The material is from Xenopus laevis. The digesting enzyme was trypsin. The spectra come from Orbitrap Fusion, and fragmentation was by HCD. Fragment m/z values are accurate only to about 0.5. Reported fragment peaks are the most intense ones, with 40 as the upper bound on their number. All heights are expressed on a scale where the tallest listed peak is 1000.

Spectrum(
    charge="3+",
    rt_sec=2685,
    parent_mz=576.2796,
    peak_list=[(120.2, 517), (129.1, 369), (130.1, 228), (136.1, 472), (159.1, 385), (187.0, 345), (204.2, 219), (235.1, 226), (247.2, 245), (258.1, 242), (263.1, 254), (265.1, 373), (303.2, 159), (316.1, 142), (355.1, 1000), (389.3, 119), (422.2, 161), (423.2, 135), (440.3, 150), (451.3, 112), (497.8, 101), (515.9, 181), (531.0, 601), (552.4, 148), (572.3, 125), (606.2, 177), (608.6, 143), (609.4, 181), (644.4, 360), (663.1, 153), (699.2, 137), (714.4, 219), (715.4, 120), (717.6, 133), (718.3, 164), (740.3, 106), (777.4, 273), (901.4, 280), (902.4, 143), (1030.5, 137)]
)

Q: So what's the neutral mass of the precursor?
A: 1725.817 Da; that is (m/z − 1.00728) times 3.

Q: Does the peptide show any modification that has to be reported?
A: None to report.

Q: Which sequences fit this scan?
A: EYFAWEGEFKHVGK
ID confidence: 99%
Next best: none in contention

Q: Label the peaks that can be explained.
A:
  120.2 imm F
  129.1 y1-H2O
  136.1 imm Y
  159.1 imm W
  204.2 y2
  265.1 a2
  303.2 y3
  422.2 y4-H2O or b3-H2O
  440.3 y4 or b3
  451.3 y8++
  497.8 b8-H2O++
  515.9 y9++
  644.4 y11++ or b10++
  718.3 y12++
  901.4 y8
  902.4 y8 13C
  1030.5 y9

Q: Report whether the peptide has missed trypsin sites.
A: Missed cleavage count: 1; located after K10.